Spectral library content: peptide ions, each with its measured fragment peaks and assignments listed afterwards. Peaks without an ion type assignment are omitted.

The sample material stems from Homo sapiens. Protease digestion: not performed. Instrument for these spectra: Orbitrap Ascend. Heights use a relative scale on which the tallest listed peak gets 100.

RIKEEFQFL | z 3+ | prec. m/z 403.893
120.081, 100 "imm(F)"
132.102, 12 "y1+"
270.193, 8 "b2+"
509.321, 10 "b4-H2O+"
638.364, 14 "b5-H2O+"
656.376, 8 "b5+"
785.433, 5 "b6-H2O+"
803.444, 23 "b6+"
914.474, 31 "b7-NH3+"
931.502, 14 "b7+"
Confidence: 0.98

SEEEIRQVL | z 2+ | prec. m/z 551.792
132.102, 12 "y1+"
189.087, 43 "a2+"
217.082, 30 "b2+"
259.094, 6 "int(EE)"
346.126, 7 "b3+"
515.329, 20 "y4+"
628.415, 24 "y5+"
744.360, 11 "b6+"
757.459, 32 "y6+"
872.410, 65 "b7+"
886.500, 100 "y7+"
971.484, 21 "b8+"
Confidence: 0.99

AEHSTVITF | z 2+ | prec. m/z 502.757
110.071, 6 "imm(H)"
120.081, 70 "imm(F)"
166.086, 81 "y1+"
187.144, 64 "int(IT-CO)"
215.139, 18 "int(IT)"
249.124, 12 "y2-H2O+"
267.134, 100 "y2+"
338.146, 12 "b3+"
425.178, 9 "b4+"
508.215, 27 "b5-H2O+"
526.224, 19 "b5+"
597.299, 12 "a6+"
607.284, 64 "b6-H2O+"
625.294, 87 "b6+"
710.383, 10 "a7+"
720.369, 17 "b7-H2O+"
738.379, 74 "b7+"
786.414, 7 "y7-H2O+"
821.415, 35 "b8-H2O+"
839.426, 39 "b8+"
Confidence: 0.99